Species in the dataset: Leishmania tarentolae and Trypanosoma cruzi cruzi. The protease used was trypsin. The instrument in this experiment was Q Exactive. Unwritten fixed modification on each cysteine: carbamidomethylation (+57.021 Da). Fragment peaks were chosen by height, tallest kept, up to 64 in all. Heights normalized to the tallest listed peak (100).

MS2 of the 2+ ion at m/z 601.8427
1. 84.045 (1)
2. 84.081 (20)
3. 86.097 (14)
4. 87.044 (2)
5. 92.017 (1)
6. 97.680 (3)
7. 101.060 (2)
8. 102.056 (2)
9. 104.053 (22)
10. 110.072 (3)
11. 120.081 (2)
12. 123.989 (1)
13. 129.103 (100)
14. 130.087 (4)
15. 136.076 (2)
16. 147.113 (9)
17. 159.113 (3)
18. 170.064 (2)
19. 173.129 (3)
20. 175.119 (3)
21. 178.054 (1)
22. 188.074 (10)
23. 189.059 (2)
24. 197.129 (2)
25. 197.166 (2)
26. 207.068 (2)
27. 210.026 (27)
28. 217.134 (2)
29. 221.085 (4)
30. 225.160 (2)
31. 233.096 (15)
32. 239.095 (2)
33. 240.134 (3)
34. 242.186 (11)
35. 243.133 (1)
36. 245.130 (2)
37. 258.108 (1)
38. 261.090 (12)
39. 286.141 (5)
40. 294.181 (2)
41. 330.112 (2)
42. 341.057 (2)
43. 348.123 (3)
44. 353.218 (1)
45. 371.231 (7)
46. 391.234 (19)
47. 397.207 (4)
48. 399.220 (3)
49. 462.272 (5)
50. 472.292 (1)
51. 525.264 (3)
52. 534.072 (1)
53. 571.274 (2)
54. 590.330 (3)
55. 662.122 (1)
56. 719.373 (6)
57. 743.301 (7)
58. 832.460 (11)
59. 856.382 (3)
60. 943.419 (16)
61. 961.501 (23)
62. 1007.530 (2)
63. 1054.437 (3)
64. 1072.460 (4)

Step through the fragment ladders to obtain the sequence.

In neutral form, the 2+ precursor at m/z 601.8427 has a mass of 1201.671 Da.

For the y series, read from the C-terminus and start from water plus a proton (19.018):
y1 147.113: +128.095 = K
y2 294.181: +147.068 = F
y3 391.234: +97.053 = P
y4 462.272: +71.038 = A
y5 590.330: +128.058 = Q
y6 719.373: +129.043 = E
y7 832.460: +113.087 = L/I
y8 961.501: +129.041 = E
MH+ exceeds the last y ion by 241.18, corresponding to a gap (could be K + L/I, in either order)

b series, read from the N-terminus, beginning at a proton (1.007):
b2 242.186: +241.179 = a gap (could be K + L/I, in either order)
b3 371.231: +129.045 = E

Partial sequence: [gap 241.179]ELEQAPFK. Any L could be I.

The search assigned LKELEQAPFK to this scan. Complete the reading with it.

241.179 Da is LK, whose residues add up to 241.179.
Whole peptide: calculated 1201.671 Da, measured 1201.671.

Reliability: 0.99
Marked peaks: 84.045 -> imm(E-H2O), 84.081 -> imm(K-NH3), 86.097 -> imm(L/I), 102.056 -> imm(E), 120.081 -> imm(F), 129.103 -> y1-H2O, 130.087 -> y1-NH3, 147.113 -> y1, 225.160 -> b2-NH3, 242.186 -> b2, 294.181 -> y2, 353.218 -> b3-H2O, 371.231 -> b3, 391.234 -> y3, 462.272 -> y4, 590.330 -> y5, 719.373 -> y6, 832.460 -> y7, 961.501 -> y8